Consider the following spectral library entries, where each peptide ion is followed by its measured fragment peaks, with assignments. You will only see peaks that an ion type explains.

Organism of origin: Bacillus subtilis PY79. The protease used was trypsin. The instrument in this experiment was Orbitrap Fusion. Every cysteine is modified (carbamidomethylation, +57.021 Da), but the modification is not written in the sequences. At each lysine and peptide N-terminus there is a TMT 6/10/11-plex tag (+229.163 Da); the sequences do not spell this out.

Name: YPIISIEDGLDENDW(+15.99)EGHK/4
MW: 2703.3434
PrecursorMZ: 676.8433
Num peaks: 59
102.055 4 imm(E)
110.071 5 imm(H)
136.075 6 imm(Y)
173.128 18 int(IS-CO)
183.113 7 int(IS-H2O)
183.149 3 int(PI-CO)
201.123 8 int(IS)
211.144 2 int(PI)
215.139 3 int(IE-CO)
217.082 3 int(ED-CO)
227.066 8 int(ED-H2O)
229.118 3 int(LD)
230.170 37 whole tag
243.134 5 int(IE)
245.077 11 int(ED)
284.088 3 int(EDG-H2O)
286.140 6 int(DGL)
302.099 4 int(EDG)
341.110 2 int(DEN-H2O)
358.161 3 int(IED)
359.120 3 int(DEN)
365.239 8 a1
376.276 58 y1
393.235 59 b1
401.168 3 int(DGLD)
462.291 4 a2
474.148 4 int(DEND)
490.287 19 b2
513.336 26 y2
570.357 54 y3
575.377 28 a3
603.372 100 b3
681.390 11 y4-H2O
688.461 10 a4
699.401 29 y4
716.456 48 b4
775.493 4 a5
785.478 66 b5-H2O
803.488 64 b5
883.465 57 y5-H2O
898.562 5 b6-H2O
901.476 12 y5
916.572 5 b6
1016.501 18 y6
1045.615 3 b7
1113.527 5 y7-NH3
1130.547 21 y7
1217.664 5 b9
1241.579 11 y8-H2O
1259.585 13 y8
1356.593 7 y9-H2O
1374.615 30 y9
1487.699 6 y10
1526.701 4 y11-H2O
1544.722 11 y11
1641.727 4 y12-H2O
1659.748 8 y12
1770.779 5 y13-H2O
1788.793 4 y13
Confidence in the match: 0.90